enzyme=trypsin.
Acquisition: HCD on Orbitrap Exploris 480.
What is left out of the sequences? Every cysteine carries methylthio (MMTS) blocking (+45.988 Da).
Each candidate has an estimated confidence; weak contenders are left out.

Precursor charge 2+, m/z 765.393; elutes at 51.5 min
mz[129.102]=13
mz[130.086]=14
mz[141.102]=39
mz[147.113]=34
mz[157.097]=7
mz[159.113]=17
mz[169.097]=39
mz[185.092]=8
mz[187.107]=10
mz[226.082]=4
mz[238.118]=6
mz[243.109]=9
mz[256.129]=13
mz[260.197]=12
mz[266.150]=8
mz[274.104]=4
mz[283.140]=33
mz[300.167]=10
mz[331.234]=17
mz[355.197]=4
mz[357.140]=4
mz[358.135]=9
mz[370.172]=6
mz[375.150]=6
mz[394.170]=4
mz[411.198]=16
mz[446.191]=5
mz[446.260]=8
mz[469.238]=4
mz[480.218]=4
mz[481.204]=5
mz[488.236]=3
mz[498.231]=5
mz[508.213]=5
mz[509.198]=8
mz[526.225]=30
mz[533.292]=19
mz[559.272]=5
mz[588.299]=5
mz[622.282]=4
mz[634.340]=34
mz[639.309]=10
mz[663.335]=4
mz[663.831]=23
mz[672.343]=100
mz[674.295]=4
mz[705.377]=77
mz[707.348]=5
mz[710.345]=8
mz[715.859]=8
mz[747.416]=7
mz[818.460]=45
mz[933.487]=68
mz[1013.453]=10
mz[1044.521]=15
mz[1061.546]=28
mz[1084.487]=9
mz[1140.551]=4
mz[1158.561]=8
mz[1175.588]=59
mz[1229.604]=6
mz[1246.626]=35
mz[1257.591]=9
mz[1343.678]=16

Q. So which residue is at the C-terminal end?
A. The residue is lysine (K).

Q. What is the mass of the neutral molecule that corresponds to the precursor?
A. The neutral mass is 1528.771 Da, from (m/z − 1.00728) × 2.

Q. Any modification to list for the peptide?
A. No.

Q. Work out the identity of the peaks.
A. 147.11 -> y1 +K, 260.20 -> y2 +I, 331.23 -> y3 +A, 446.26 -> y4 +D, 533.29 -> y5 +S, 634.34 -> y6 +T, 705.38 -> y7 +A, 818.46 -> y8 +I, 933.49 -> y9 +D, 1061.55 -> y10 +Q, 1175.59 -> y11 +N, 588.30 -> y11(2+), 1246.63 -> y12 +A, 1343.68 -> y13 +P, 672.34 -> y13(2+), 715.86 -> y14(2+) +S, 187.11 -> b2 +VS, 355.20 -> b4 +PA, 469.24 -> b5 +N, 129.10 -> y1-18, 130.09 -> y1-17, 1044.52 -> y10-17, 1158.56 -> y11-17, 1229.60 -> y12-17, 663.34 -> y13-18(2+), 663.83 -> y13-17(2+), 707.35 -> y14-17(2+), 169.10 -> b2-18, 266.15 -> b3-18, 159.11 -> a2, 157.10 -> internal-SP-28, 185.09 -> internal-SP, 238.12 -> internal-SPA-18, 243.11 -> internal-NQ, 256.13 -> internal-SPA, 274.10 -> internal-SDA, 283.14 -> internal-PAN, 358.14 -> internal-NQD, 370.17 -> internal-SPAN, 375.15 -> internal-ATSD, 411.20 -> internal-PANQ, 526.23 -> internal-PANQD, 639.31 -> internal-PANQDI

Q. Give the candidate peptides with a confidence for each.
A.
1. VSPANQDIATSDAIK	99%

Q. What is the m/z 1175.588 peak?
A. mz=1175.588; ion=y11; description=the last 11 residues (NQDIATSDAIK), charge 1+